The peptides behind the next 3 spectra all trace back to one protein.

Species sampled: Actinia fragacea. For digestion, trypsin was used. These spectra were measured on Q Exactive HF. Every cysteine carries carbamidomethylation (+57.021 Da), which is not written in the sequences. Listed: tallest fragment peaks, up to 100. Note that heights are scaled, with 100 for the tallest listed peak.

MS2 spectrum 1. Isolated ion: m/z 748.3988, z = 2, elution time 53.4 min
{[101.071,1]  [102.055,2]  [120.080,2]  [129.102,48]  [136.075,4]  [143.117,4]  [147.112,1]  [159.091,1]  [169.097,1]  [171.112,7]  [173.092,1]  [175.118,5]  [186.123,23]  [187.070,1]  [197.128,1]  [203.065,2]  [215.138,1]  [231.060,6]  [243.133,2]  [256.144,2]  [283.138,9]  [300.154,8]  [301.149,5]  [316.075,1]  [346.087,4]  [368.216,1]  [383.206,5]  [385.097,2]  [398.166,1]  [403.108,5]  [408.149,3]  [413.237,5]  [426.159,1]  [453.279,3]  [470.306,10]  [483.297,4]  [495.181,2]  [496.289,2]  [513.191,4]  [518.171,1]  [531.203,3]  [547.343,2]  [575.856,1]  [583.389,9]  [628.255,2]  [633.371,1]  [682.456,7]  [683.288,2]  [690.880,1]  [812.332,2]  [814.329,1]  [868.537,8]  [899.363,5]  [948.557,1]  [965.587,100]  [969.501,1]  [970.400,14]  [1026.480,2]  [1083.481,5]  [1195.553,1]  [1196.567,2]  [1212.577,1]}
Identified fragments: 175.118 y1 +R, 470.306 y4 +PVV, 583.389 y5 +L, 682.456 y6 +V, 868.537 y7 +W, 965.587 y8 +P, 483.297 y8++, 547.343 y9++ +K, 575.856 y10++ +G, 633.371 y11++ +D, 690.880 y12++ +D, 231.060 b2 +DD, 346.087 b3 +D, 403.108 b4 +G, 531.203 b5 +K, 628.255 b6 +P, 814.329 b7 +W, 1026.480 b9 +VL, 453.279 y4-NH3, 948.557 y8-NH3, 385.097 b4-H2O, 513.191 b5-H2O, 203.065 a2, 186.123 int GK, 197.128 int PV, 301.149 int DGK, 383.206 int PWV, 496.289 int PWVL, 159.091 W immonium
Assignment: DDDGKPWVLPVVR
P(correct): 99%
Lower-ranked matches: none

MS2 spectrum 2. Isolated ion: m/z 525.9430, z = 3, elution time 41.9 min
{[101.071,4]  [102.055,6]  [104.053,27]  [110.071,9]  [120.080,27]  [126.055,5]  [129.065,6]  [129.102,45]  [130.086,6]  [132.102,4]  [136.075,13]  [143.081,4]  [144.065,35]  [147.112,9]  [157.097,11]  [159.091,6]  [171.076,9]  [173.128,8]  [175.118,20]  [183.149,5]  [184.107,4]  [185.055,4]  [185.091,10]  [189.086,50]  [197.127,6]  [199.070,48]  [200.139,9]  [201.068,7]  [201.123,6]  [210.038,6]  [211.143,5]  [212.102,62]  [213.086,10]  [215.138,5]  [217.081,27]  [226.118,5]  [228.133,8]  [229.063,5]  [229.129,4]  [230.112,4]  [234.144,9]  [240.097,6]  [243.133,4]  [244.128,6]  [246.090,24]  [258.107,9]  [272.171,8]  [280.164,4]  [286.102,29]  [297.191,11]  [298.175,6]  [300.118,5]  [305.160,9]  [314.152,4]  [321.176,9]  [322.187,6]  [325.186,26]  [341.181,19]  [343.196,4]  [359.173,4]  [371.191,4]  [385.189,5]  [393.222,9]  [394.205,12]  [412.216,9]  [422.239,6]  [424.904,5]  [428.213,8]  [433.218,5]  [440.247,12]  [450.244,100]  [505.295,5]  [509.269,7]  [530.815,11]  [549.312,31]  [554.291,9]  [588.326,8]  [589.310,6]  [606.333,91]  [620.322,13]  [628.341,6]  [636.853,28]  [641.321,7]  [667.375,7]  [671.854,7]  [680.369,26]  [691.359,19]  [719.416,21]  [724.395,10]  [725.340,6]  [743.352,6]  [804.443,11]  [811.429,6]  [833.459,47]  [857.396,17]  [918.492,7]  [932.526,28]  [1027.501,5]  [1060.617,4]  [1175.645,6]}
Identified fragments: 175.118 y1 +R, 322.187 y2 +F, 393.222 y3 +A, 450.244 y4 +G, 549.312 y5 +V, 606.333 y6 +G, 719.416 y7 +L, 833.459 y8 +N, 932.526 y9 +V, 1060.617 y10 +K, 530.815 y10++, 1175.645 y11 +D, 588.326 y11++, 636.853 y12++ +P, 424.904 y12+++, 680.369 y13++ +S, 217.081 b2 +DT, 743.352 b7, 857.396 b8 +N, 1027.501 b10 +LG, 305.160 y2-NH3, 433.218 y4-NH3, 589.310 y6-NH3, 628.341 y12-NH3++, 671.854 y13-NH3++, 199.070 b2-H2O, 286.102 b3-H2O, 725.340 b7-H2O, 189.086 a2, 101.071 int GA-CO, 129.065 int GA, 129.102 int GV-CO, 157.097 int GV, 185.091 int SP, 200.139 int NL-CO, 213.086 int PD, 228.133 int NL, 244.128 int DK, 300.118 int SPD, 341.181 int PDK, 343.196 int DKV, 428.213 int SPDK, 440.247 int PDKV, 554.291 int PDKVN, 667.375 int PDKVNL, 120.080 F immonium
Assignment: DTSPDKVNLGVGAFR
P(correct): 99%
Lower-ranked matches: none

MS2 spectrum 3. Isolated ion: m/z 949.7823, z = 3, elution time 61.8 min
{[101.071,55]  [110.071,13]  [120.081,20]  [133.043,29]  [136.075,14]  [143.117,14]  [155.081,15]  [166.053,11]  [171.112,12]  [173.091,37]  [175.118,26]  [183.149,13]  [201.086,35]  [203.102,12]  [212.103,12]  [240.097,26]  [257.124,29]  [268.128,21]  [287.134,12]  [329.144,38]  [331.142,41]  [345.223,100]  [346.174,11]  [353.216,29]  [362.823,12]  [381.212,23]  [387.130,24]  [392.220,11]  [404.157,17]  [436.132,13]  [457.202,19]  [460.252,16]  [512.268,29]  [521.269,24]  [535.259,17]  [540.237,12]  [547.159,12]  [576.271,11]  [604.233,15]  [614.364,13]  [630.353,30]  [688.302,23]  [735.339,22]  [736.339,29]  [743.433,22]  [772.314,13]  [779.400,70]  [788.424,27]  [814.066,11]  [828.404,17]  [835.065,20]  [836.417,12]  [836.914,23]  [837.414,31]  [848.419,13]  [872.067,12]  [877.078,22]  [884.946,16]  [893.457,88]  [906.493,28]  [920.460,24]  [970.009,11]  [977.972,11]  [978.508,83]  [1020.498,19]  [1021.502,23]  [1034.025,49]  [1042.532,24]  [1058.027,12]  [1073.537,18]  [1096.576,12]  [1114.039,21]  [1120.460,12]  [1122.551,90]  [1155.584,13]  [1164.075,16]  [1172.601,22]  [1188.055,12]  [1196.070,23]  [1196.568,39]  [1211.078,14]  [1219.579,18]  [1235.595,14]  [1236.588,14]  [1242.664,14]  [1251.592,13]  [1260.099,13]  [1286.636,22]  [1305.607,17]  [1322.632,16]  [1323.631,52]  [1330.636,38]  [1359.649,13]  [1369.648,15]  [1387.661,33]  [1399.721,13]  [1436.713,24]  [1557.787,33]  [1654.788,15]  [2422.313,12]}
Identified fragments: 175.118 y1 +R, 345.223 y3 +GL, 460.252 y4 +D, 630.353 y6 +GI, 743.433 y7 +L, 906.493 y8 +Y, 1172.601 y10 +HE, 1286.636 y11 +N, 1399.721 y12 +L, 1557.787 y14 +GT, 779.400 y14++, 836.914 y15++ +D, 893.457 y16++ +L, 978.508 y18++ +GI, 1042.532 y19++ +Q, 1122.551 y20++ +C, 1196.070 y21++ +M[Oxidation], 1260.099 y22++ +Q, 201.086 b2 +AE, 329.144 b3 +Q, 457.202 b4 +Q, 604.233 b5 +M[Oxidation], 1155.584 y10-NH3, 828.404 y15-NH3++, 884.946 y16-NH3++, 1034.025 y19-NH3++, 1114.039 y20-NH3++, 1164.075 y21-CH4SO++, 1251.592 y22-NH3++, 540.237 b5-CH4SO, 173.091 a2, 143.117 int GI-CO, 171.112 int GI, 257.124 int QQ, 404.157 int QQM[Oxidation], 436.132 int QM[Oxidation]C, 101.071 Q immonium, 110.071 H immonium, 133.043 C(cam) immonium, 136.075 Y immonium, 837.414 y15++ M+1, 1196.568 y21++ M+1
Assignment: AEQQM[Oxidation]CQGILDGTLNHEYLGIDGLR
P(correct): 99%
Lower-ranked matches: none

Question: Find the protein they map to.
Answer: Aspartate aminotransferase (LOC116291719, A0A6P8HQA5, Actinia tenebrosa).

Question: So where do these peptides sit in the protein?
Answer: DTSPDKVNLGVGAFR (29-43), DDDGKPWVLPVVR (44-56), AEQQMCQGILDGTLNHEYLGIDGLR (58-82).

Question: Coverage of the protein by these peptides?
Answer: The coverage comes to 53 of 413 residues, or 13%.